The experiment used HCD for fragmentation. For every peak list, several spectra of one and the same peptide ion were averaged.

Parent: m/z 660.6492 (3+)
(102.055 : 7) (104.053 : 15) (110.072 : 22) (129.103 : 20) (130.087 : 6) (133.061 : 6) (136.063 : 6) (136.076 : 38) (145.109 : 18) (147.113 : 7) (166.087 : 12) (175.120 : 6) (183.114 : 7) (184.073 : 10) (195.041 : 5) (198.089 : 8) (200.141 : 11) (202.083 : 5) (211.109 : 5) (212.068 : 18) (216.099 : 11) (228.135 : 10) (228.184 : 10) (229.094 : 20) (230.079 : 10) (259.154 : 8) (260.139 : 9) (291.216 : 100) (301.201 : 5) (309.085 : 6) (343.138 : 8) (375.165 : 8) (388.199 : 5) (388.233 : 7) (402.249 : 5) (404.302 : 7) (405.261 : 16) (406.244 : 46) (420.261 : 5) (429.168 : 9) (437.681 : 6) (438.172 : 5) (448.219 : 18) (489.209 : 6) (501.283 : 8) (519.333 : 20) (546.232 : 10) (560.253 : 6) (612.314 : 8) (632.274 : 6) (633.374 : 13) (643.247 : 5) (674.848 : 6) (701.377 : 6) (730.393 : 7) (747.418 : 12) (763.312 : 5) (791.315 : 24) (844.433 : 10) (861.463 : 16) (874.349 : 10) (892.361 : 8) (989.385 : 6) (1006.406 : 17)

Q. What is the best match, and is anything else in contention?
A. {"[+144.1021]-DDNGNMTNLNNNIDK[+144.1021]": 0.99}

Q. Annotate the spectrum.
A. [(104.05, "Imm-M"), (145.11, "tag ion"), (198.09, "int(TN-H2O)"), (200.14, "int(NL-CO)"), (202.08, "int(DN-CO)"), (216.10, "int(TN)"), (228.14, "int(NL)"), (229.09, "int(NN)"), (230.08, "int(DN)"), (260.14, "b1"), (291.22, "y1"), (343.14, "int(NNN)"), (375.17, "b2"), (388.23, "y2-H2O"), (406.24, "y2"), (489.21, "b3"), (519.33, "y3"), (546.23, "b4"), (633.37, "y4"), (643.25, "b5-NH3"), (730.39, "y5-NH3"), (747.42, "y5"), (763.31, "a6"), (791.32, "b6"), (844.43, "y6-NH3"), (861.46, "y6"), (874.35, "b7-H2O"), (892.36, "b7"), (989.39, "b8-NH3"), (1006.41, "b8")]

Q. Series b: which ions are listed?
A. b1, b2, b3, b4, b6, b7 and b8.

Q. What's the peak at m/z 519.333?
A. For m/z 519.333, the assignment is y3: the last 3 residues (IDK), charge 1+.

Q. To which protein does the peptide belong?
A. Putative histone-lysine N-methyltransferase 1 (SET1, C6KTD2), residues 3119 to 3133.

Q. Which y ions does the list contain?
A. y1, y2, y3, y4, y5 and y6.